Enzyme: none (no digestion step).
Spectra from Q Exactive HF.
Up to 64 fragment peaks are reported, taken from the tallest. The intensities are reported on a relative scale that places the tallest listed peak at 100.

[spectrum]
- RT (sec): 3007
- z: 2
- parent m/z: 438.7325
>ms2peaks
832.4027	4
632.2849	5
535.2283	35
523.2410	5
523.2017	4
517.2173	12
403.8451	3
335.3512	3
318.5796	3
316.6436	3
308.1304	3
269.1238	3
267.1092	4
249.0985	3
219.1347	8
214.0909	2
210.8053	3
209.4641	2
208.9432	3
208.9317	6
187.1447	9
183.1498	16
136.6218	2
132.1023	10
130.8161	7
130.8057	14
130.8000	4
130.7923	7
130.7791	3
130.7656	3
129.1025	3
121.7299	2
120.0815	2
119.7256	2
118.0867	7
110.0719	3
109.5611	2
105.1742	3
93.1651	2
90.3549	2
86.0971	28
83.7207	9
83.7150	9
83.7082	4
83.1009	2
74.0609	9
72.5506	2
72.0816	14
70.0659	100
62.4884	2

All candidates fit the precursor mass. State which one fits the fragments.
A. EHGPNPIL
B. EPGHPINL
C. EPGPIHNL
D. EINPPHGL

EHGPNPIL, listed as A. b and y ion matches: 5 for A, 1 for B, 1 for C and 1 for D.

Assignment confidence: very likely
Fragment matches: imm. P = 70.0659, b5+ = 535.2283, imm. L/I = 86.0971, b5-H2O+ = 517.2173, y1+ = 132.1023, b6+ = 632.2849, b2+ = 267.1092, b6++ = 316.6436, b6-NH3++ = 308.1304, internal GPN = 269.1238, imm. H = 110.0719, b2-H2O+ = 249.0985